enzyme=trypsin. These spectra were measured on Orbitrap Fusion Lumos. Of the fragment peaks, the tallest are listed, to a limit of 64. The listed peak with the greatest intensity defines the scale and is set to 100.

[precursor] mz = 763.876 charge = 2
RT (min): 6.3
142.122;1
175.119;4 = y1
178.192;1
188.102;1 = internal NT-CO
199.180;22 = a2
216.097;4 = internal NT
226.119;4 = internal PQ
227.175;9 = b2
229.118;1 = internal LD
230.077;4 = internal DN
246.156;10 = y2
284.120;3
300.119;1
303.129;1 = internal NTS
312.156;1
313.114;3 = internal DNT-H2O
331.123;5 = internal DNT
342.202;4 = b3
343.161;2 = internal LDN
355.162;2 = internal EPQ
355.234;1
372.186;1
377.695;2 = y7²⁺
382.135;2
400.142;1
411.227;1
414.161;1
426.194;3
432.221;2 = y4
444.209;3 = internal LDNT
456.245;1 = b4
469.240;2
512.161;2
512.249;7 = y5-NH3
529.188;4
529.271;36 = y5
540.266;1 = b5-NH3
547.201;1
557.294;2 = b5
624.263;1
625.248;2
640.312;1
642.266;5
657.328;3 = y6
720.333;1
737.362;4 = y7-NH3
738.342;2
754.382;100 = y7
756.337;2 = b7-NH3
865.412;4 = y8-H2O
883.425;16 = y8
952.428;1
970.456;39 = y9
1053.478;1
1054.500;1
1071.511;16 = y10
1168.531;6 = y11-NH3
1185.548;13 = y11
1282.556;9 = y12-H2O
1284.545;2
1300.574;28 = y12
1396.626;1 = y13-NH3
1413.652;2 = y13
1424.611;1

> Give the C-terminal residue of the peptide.
Arginine (R)

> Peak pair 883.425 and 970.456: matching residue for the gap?
The residue matching the gap of 87.031 is serine (S), residue mass 87.032.

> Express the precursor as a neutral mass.
Subtract 1.00728 from the m/z and multiply the result by 2: 1525.737 Da.

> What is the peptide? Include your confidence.
ILDNTSEPQPGEAR (firm)

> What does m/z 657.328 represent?
The ion y6 gives the peak at m/z 657.328; it corresponds to the last 6 residues (QPGEAR), charge 1+.

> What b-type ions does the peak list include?
b2, b3, b4 and b5.

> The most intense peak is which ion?
The ion y7 gives the peak at m/z 754.382; it corresponds to the last 7 residues (PQPGEAR), charge 1+.